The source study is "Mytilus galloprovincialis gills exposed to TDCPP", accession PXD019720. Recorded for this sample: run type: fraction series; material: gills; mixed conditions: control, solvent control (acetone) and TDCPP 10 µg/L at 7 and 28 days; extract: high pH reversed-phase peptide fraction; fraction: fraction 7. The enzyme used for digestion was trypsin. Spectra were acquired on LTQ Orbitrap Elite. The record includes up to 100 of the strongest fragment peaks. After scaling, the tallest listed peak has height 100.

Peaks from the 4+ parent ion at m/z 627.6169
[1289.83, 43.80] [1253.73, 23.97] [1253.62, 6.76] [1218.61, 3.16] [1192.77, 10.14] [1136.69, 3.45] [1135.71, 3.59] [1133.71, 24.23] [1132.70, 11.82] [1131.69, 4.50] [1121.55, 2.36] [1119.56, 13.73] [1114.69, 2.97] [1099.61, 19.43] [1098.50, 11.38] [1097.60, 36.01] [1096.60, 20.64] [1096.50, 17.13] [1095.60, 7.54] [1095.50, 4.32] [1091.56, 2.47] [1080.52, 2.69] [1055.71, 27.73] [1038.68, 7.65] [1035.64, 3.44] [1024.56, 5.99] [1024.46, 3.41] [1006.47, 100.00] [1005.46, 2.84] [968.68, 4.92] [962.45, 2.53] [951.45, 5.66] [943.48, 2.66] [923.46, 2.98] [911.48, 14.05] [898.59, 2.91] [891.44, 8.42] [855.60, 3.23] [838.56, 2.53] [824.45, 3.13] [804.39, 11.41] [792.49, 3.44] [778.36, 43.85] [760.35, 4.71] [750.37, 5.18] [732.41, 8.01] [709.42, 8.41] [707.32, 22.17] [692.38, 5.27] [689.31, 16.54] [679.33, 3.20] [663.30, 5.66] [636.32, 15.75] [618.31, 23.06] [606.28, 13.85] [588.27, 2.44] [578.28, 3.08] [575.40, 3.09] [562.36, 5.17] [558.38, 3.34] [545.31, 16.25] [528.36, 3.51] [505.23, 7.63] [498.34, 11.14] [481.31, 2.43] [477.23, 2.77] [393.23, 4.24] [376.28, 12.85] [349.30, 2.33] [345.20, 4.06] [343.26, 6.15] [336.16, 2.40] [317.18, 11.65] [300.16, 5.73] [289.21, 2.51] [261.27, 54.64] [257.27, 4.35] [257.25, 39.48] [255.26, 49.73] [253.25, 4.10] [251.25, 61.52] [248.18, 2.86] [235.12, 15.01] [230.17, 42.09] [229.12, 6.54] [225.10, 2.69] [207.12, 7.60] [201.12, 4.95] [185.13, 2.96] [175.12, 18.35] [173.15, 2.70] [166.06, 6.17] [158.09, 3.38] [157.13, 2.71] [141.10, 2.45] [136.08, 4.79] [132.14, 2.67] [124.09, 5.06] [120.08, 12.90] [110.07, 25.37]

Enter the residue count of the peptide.
18 residues.

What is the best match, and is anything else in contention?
{"(tmt)-DC(cam)TTALDLVPHSIK(tmt)PLLR": "99%"}

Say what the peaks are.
{"y1": 175.12, "y4": 498.34, "y5": 855.60, "y6": 968.68, "y7": 1055.71, "y7^2": 528.36, "y8": 1192.77, "y9": 1289.83, "b1": 345.20, "b2": 505.23, "b3": 606.28, "b4": 707.32, "b5": 778.36, "b6": 891.44, "b7": 1006.47, "b8": 1119.56, "y1-NH3": 158.09, "y4-NH3": 481.31, "y5-NH3": 838.56, "b3-H2O": 588.27, "b4-H2O": 689.31, "b5-H2O": 760.35, "a2": 477.23, "a3": 578.28, "a4": 679.33, "a5": 750.37, "a8": 1091.56, "ALD internal": 300.16, "SIK(tmt) internal": 558.38, "PHSIK(tmt) internal": 792.49, "immonium H": 110.07, "whole tag": 230.17}
Probable second peptide in the scan: (tmt)-SWDWFQR (2+), giving b3 618.31, y4 636.32, b4 804.39, b5 951.45